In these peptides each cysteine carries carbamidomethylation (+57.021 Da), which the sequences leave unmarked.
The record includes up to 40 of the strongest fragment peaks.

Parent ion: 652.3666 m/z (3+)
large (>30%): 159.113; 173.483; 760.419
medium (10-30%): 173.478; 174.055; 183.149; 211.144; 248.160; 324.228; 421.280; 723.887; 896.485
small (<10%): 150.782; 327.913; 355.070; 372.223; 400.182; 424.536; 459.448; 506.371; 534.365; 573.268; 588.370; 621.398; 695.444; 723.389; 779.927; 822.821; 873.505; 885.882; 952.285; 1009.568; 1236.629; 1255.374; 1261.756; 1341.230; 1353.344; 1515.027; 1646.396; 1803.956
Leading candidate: SVPILPISGW[Dioxidation]LGDNLITK
Probability correct: 35%
Close rivals: none of these (65%)
Interpreted peaks: 159.113 [a2], 248.160 [y2], 324.228 [internal-PIL], 400.182 [internal-LGDN], 421.280 [internal-PILP], 534.365 [internal-PILPI], 573.268 [internal-PISGW[Dioxidation]], 588.370 [y5], 621.398 [internal-PILPIS], 723.389 [y13^2], 723.887 [y13^2 M+1], 760.419 [y7], 779.927 [y14^2], 873.505 [y8]

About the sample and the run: Sample: Chlamydomonas reinhardtii. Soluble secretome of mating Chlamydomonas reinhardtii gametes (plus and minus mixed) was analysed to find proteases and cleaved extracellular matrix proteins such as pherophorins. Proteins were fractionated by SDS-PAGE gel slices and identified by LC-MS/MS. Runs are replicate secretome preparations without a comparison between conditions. Conditions of this sample: material: soluble secretome of mating gametes; extract: SDS-PAGE gel slice, tryptic digest. Proteins were subjected to digestion with trypsin. Acquisition: HCD on Orbitrap Fusion.